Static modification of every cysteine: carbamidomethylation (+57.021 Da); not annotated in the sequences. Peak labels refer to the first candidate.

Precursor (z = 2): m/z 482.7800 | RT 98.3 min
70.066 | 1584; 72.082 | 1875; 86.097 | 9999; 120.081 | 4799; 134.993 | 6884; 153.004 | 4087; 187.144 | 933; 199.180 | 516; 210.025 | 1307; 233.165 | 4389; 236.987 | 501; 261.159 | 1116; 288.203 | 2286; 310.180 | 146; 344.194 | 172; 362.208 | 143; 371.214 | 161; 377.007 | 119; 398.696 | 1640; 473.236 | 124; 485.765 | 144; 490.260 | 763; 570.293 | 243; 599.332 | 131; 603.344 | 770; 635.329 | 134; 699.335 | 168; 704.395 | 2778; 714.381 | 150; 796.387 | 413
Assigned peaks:
m/z 86.097: L/I immonium
m/z 120.081: F immonium
m/z 233.165: a2
m/z 261.159: b2
m/z 288.203: y2
m/z 344.194: b3-H2O
m/z 362.208: b3
m/z 473.236: y4-NH3
m/z 490.260: y4
m/z 603.344: y5
m/z 704.395: y6
Leading candidate: FITISDLR, probability 90%
Theoretical neutral mass: 963.5389 Da; Precursor mass error: +6.7 ppm; Source protein: Pre-mRNA-splicing factor 8 homolog (prp-8, P34369); Location: 2107-2114; Species: Caenorhabditis elegans; Stretches of unproven order: F1-I2, S5-D6, L7-R8

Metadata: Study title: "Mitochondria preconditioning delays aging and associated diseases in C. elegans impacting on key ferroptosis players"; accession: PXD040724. Sample species: Caenorhabditis elegans. Sample details: material: whole worms; extract: tryptic digest of worm lysate. The digest was prepared with trypsin. Run on Q Exactive.